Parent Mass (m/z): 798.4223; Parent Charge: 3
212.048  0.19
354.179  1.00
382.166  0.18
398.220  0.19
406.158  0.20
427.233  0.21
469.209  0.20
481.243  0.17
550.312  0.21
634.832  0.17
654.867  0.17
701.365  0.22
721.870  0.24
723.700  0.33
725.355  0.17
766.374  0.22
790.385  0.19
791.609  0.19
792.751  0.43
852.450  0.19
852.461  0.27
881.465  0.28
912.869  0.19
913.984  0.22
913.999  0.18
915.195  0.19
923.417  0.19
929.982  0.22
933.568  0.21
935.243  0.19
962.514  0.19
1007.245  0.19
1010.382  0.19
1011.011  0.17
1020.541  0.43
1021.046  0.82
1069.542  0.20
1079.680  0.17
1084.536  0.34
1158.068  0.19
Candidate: IIFEEHTQSPIFVGKVVDPTH [low] or IIFEEHTQSPLFVGKVVDPTH [low]
Annotation for the leading candidate:
- y3, 354.179
- y7++, 398.220
- int. FEE, 406.158
- y4, 469.209
- y12++, 654.867
- b12++, 721.870
- prec-NH3+++, 792.751
- y8, 852.461
- y16++, 881.465
- b18++, 1020.541
- b18++ M+1, 1021.046

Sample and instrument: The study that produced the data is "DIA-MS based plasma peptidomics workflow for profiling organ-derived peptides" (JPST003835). The material is from Mus musculus. Conditions of this sample: material: plasma; extract: endogenous peptide extract. Undigested sample; no protease applied. These spectra were measured on timsTOF HT.